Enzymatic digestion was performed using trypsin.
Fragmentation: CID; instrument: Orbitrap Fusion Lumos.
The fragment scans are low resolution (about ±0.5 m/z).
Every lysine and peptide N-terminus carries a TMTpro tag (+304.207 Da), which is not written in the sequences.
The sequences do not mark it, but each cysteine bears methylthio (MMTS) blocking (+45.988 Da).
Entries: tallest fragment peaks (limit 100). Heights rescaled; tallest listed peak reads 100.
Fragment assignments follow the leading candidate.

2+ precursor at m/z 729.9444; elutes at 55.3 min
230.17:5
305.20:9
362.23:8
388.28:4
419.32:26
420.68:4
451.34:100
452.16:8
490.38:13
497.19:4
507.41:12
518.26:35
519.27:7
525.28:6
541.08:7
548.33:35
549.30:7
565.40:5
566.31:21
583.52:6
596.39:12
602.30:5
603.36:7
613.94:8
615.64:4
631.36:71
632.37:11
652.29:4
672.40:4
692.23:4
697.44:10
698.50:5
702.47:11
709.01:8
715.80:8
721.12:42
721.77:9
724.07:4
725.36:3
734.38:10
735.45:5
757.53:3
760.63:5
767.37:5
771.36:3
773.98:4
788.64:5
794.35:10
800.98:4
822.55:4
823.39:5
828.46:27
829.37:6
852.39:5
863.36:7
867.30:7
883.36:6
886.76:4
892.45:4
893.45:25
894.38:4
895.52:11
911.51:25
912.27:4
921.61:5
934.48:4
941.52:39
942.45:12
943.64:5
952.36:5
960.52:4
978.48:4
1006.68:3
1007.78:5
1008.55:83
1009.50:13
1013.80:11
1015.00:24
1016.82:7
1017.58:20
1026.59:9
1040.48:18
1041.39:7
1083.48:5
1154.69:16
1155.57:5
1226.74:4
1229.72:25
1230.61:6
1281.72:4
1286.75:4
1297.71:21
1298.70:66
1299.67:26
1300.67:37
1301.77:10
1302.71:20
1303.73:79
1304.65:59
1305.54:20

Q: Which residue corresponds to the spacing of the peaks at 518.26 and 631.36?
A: The observed gap, 113.10, agrees with the residue mass of leucine or isoleucine (L/I), 113.08.

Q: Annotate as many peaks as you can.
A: 451.34 y1 +K, 566.31 y2 +D, 828.46 y4 +VY, 941.52 y5 +L, 1040.48 y6 +V, 419.32 b1 +N, 518.26 b2 +V, 631.36 b3 +L, 893.45 b5 +VY, 1008.55 b6 +D, 548.33 y2-H2O, 490.38 a2, 603.36 a3, 702.47 a4, 721.12 prec-H2O++, 452.16 y1 iso1, 519.27 b2 iso1, 632.37 b3 iso1, 829.37 y4 iso1, 894.38 b5 iso1, 942.45 y5 iso1, 1009.50 b6 iso1, 1041.39 y6 iso1

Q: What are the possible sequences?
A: NVLVYDK - 90%

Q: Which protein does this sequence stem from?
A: Tyrosine-protein kinase transmembrane receptor ROR2 (ROR2, Q01974), residues 620 to 626.